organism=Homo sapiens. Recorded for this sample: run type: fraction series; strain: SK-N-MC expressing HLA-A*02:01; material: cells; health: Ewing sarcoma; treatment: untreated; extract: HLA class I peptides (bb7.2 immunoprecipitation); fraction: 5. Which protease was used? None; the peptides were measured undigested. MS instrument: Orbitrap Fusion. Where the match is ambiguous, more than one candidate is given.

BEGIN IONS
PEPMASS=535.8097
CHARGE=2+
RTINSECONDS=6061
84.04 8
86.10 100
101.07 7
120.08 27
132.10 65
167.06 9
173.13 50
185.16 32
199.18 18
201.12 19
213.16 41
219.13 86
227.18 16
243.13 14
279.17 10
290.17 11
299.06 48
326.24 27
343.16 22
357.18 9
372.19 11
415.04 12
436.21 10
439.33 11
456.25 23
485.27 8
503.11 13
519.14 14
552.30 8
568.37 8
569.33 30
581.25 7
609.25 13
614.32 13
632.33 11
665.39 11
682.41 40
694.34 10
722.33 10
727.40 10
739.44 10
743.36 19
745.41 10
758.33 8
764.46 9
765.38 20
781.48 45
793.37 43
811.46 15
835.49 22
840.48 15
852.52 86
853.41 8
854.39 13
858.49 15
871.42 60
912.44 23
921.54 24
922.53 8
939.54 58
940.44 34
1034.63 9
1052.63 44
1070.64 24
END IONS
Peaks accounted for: 132.10 = y1 +L, 227.18 = b2 +II, 456.25 = b4 +ND, 569.33 = b5 +L, 682.41 = b6 +L, 811.46 = b7 +E, 243.13 = y2-NH3, 552.30 = b5-NH3, 665.39 = b6-NH3, 199.18 = a2, 343.16 = internal-IND, 84.04 = Imm-E-H2O, 86.10 = Imm-L/I, 101.07 = Imm-Q
Call: IINDLLEQL
Certainty: 99%
Formula: C48H83N11O16 | Precursor mass error: +2.7 ppm | Intensity explained: 25% | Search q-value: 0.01 | From protein: Laminin subunit gamma-1 (LAMC1, P11047) | Position in protein: 1516-1524 | Protein's organism: Homo sapiens
Probable second peptide in the scan: VLLIENVASL [z=2] - 213.16 = b2, 219.13 = y2, 290.17 = y3, 326.24 = b3, 439.33 = b4, 568.37 = b5, 632.33 = y6, 745.41 = y7, 781.48 = b7, 852.52 = b8, 858.49 = y8